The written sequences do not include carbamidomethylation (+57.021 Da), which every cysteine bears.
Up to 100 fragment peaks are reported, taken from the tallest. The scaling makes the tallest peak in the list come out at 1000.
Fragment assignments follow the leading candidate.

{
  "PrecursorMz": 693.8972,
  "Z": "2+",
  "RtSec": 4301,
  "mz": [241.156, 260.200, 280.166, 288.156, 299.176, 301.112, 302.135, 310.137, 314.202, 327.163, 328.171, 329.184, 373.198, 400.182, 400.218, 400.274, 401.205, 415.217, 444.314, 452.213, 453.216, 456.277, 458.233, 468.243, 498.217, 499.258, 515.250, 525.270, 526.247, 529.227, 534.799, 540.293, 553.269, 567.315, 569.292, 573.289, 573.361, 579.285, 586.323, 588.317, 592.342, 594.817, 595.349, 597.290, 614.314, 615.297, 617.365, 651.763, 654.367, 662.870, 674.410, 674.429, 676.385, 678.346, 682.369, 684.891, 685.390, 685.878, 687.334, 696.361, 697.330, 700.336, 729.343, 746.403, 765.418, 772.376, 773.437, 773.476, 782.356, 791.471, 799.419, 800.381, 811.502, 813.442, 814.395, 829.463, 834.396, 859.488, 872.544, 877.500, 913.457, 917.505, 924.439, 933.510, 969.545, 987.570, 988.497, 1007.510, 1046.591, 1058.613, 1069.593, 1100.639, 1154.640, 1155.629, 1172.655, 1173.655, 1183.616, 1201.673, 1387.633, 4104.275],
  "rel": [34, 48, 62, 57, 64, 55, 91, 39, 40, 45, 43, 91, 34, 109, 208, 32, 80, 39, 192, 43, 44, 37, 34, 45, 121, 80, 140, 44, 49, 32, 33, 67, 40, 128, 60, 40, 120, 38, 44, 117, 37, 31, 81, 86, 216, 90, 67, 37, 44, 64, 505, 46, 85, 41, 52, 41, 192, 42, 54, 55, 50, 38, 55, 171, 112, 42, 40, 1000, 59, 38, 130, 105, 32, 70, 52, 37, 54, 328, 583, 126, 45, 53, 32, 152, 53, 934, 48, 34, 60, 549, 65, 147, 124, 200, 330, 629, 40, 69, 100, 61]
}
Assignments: y2 = 260.200 | internal TEA = 302.135 | b3 = 329.184 | internal NADV = 400.182 | b4 = 400.218 | internal VTEA = 401.205 | internal DVVT = 415.217 | y4 = 444.314 | b5-NH3 = 498.217 | b5 = 515.250 | y5 = 573.361 | a6 = 586.323 | b6-NH3 = 597.290 | b6 = 614.314 | y6 = 674.410 | precursor-H2O 2+ = 684.891 | precursor-NH3 2+ = 685.390 | b7-NH3 = 696.361 | y7 = 773.476 | y8 = 872.544 | y9 = 987.570 | y10 = 1058.613 | y11-H2O = 1154.640 | y11-NH3 = 1155.629 | y11 = 1172.655
Possible identities:
1) TINADVVTEALLK (confidence 0.99)
PTMs: none
Chemical formula: C61H107N15O21
Calculated monoisotopic mass: 1385.7766 Da
Explained intensity: 53%
Bond coverage: 9 of 12
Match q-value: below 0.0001
Observed mass: 1385.780 Da
Order not fixed by the main ion series: T1-I2, A10-L11, L12-K13

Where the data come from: Organism: Adineta vaga. The sample: material: whole animal soluble protein extract. Cleaved with trypsin. The data come from timsTOF Pro.